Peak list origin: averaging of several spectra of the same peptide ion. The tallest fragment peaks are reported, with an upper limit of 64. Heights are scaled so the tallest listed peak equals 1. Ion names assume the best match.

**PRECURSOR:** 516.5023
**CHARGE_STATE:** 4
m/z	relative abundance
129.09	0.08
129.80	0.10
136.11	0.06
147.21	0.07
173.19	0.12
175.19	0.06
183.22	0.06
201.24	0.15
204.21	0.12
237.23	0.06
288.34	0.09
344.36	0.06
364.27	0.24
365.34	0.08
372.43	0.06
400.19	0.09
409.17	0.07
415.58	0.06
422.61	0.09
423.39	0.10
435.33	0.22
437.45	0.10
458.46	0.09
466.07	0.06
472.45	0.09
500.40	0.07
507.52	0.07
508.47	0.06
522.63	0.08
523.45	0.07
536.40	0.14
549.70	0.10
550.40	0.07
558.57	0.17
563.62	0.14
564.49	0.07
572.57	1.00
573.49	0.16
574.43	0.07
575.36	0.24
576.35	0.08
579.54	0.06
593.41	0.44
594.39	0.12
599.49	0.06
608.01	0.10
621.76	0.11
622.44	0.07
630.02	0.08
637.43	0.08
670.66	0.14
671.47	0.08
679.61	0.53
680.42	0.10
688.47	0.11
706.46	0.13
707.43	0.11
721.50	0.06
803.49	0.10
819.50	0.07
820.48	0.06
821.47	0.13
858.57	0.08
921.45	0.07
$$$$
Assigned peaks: 147.21 is y1, 173.19 is a2, 201.24 is b2, 204.21 is y2, 364.27 is y3, 365.34 is y3+i, 435.33 is y4, 437.45 is b4, 458.46 is b8(2+), 536.40 is y5, 572.57 is b10(2+), 593.41 is y6, 594.39 is y6+i, 621.76 is y17(3+) or b11(2+), 670.66 is b12-H2O(2+), 679.61 is b12(2+), 688.47 is y7-H2O, 706.46 is y7, 721.50 is b6, 803.49 is y8-H2O, 821.47 is y8, 858.57 is b7
Likeliest peptide: VTVHHFHGNNVDLGTAC(cam)GK (prob. 99%)
Molecular formula: C88H135N29O27S
Theoretical neutral mass: 2061.9803 Da
Source protein: Large ribosomal subunit protein eL30 (RPL30, O48558)

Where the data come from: Sample source (organism): Zea mays. How were the ions fragmented? By HCD. Fragment masses are of low resolution, good to about 0.5 m/z.